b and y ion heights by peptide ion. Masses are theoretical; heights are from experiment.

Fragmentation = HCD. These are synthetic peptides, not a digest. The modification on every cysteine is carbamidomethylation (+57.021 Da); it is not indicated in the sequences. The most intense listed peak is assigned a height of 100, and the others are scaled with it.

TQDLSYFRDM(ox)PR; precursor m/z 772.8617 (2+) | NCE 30
600.795 [100](y9++)  1126.516 [85](b9)  419.207 [43](y3)  345.140 [33](b3)  230.114 [20](b2)
272.172 [15](y2)  175.119 [13](y1)  658.309 [9](y10++)  1273.552 [7](b10)  534.234 [6](y4)
458.225 [3](b4)  690.335 [3](y5)  1011.489 [3](b8)  500.737 [2](y7++)  544.253 [2](y8++)

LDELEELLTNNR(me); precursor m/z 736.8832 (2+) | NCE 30
1002.521 [100](y8)  631.352 [97](y5)  873.479 [90](y7)  358.161 [85](b3)  518.268 [85](y4)
744.436 [63](y6)  229.118 [53](b2)  1115.605 [30](y9)  417.220 [26](y3)  471.245 [15](b4)
729.330 [15](b6)  600.288 [10](b5)  842.414 [9](b7)  189.135 [8](y1)  1244.648 [8](y10)
303.178 [7](y2)  1359.675 [7](y11)  680.341 [2](y11++)

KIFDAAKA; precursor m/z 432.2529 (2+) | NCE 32
218.150 [100](y2)  622.320 [100](y6)  360.224 [47](y4)  289.187 [40](y3)  735.404 [40](y7)
646.356 [33](b6)  475.251 [27](y5)  242.186 [20](b2)  504.282 [20](b4)  575.319 [20](b5)
389.255 [7](b3)

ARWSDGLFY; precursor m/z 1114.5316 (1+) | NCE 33
616.284 [100](b5)  228.146 [11](b2)  933.458 [8](b8)  673.305 [5](b6)  329.150 [4](y2)
786.389 [4](b7)  501.257 [3](b4)  414.225 [2](b3)  887.393 [2](y7)

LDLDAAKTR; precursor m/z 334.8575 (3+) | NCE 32
661.363 [100](y6)  546.336 [66](y5)  475.299 [41](y4)  229.118 [32](b2)  404.262 [27](y3)
175.119 [17](y1)  273.672 [16](y5++)  276.167 [16](y2)  331.185 [15](y6++)  238.153 [5](y4++)
387.727 [5](y7++)  202.634 [2](y3++)  445.241 [2](y8++)

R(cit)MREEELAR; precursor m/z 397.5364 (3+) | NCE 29
517.258 [100](y8++)  359.240 [77](y3)  246.156 [71](y2)  451.738 [69](y7++)  175.119 [33](y1)
488.283 [33](y4)  508.745 [13](b8++)  180.124 [9](y3++)  617.325 [6](y5)  746.368 [6](y6)
832.362 [2](b6)

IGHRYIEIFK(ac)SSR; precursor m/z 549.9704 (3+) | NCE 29
666.357 [100](y5)  435.235 [71](b7++)  519.289 [65](y4)  767.910 [54](y12++)  869.463 [51](b7)
349.183 [48](y3)  779.441 [30](y6)  333.682 [29](y5++)  740.420 [23](b6)  370.714 [22](b6++)
908.484 [21](y7)  739.399 [19](y11++)  491.777 [18](b8++)  982.547 [14](b8)  627.336 [13](b5)
314.172 [11](b5++)  670.870 [10](y10++)  175.119 [9](y1)  262.151 [7](y2)  260.148 [6](y4++)
390.224 [6](y6++)  565.311 [6](b9++)  171.113 [3](b2)  1129.615 [3](b9)  308.172 [2](b3)
464.273 [2](b4)  650.364 [2](b10++)